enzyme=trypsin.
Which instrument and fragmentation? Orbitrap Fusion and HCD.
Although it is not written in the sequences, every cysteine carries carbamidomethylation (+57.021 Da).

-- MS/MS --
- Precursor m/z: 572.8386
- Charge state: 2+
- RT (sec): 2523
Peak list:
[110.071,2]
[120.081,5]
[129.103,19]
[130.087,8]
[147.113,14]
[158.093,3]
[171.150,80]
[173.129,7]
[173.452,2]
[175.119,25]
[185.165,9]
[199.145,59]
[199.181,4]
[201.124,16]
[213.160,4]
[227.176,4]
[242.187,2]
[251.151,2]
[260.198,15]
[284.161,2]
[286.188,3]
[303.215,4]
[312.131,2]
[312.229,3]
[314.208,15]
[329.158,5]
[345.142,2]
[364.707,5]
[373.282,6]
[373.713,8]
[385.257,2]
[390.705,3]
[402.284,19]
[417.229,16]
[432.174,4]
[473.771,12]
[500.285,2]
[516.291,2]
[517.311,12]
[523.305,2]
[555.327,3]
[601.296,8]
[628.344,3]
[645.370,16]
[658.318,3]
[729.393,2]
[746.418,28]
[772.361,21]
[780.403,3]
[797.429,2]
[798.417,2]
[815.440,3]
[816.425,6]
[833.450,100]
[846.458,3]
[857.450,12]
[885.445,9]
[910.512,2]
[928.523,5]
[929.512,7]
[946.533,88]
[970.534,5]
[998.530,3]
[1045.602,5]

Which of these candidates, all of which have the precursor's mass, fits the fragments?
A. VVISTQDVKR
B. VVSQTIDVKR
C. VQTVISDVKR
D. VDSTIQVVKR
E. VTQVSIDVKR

Result: A, VVISTQDVKR. b and y ions with a match: 15 for A, 9 for B, 6 for C, 5 for D and 7 for E.

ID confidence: 0.99
What each peak is: {"158.093": "y1-NH3", "171.150": "a2", "173.129": "internal IS-CO", "175.119": "y1", "185.165": "internal VI-CO", "199.145": "b2", "201.124": "internal IS", "213.160": "internal VI", "286.188": "y2-NH3", "303.215": "y2", "312.229": "b3", "345.142": "internal TQD", "364.707": "y6-H2O^2+", "373.713": "y6^2+", "385.257": "y3-NH3", "402.284": "y3", "417.229": "y7^2+", "432.174": "internal STQD", "473.771": "y8^2+", "500.285": "y4-NH3", "517.311": "y4", "523.305": "y9^2+", "628.344": "y5-NH3", "645.370": "y5", "729.393": "y6-NH3", "746.418": "y6", "815.440": "y7-H2O", "816.425": "y7-NH3", "833.450": "y7", "928.523": "y8-H2O", "929.512": "y8-NH3", "946.533": "y8", "1045.602": "y9"}